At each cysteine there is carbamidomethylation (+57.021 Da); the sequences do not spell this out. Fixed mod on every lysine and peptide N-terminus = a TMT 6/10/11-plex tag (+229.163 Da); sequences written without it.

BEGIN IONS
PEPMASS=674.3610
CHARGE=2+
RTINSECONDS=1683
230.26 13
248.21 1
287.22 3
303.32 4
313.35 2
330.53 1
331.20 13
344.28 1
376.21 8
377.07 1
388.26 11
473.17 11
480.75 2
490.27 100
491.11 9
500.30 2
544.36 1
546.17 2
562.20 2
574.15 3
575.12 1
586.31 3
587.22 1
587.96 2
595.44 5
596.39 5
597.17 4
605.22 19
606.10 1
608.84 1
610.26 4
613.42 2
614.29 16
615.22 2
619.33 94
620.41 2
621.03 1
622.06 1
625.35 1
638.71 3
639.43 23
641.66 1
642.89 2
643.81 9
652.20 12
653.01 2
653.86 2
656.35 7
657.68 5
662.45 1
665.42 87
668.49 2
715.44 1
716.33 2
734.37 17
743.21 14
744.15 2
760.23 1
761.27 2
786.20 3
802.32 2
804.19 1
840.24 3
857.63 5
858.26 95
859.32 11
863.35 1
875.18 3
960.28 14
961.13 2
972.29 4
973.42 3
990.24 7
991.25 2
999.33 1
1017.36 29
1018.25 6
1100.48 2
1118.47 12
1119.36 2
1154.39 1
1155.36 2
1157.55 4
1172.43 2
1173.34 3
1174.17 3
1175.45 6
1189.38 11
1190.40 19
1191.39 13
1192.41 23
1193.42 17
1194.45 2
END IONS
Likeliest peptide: TGPEEDNK (confidence 99%)
Formula: C51[13C]8H96N12[15N]2O21 | Mass error: -0.7 ppm | Source protein: Plexin-A2 (Plxna2, P70207) | Residues: 85-92 | Organism: Mus musculus | Order not shown by the fragments: P3-E4
Explained peaks: 376.21 (y1) | 490.27 (y2) | 605.22 (y3) | 734.37 (y4) | 960.28 (y6) | 1017.36 (y7) | 331.20 (b1) | 388.26 (b2) | 614.29 (b4) | 743.21 (b5) | 858.26 (b6) | 972.29 (b7) | 473.17 (y2-NH3) | 716.33 (y4-H2O) | 840.24 (b6-H2O) | 303.32 (a1) | 586.31 (a4) | 665.42 (precursor-H2O^2) | 377.07 (y1+i) | 491.11 (y2+i) | 606.10 (y3+i) | 615.22 (b4+i) | 744.15 (b5+i) | 859.32 (b6+i) | 961.13 (y6+i) | 973.42 (b7+i) | 1018.25 (y7+i)

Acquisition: The material is from Mus musculus. The proteins had been digested by trypsin. Fragmentation mode: CID. Fragment m/z values are accurate only to about 0.5.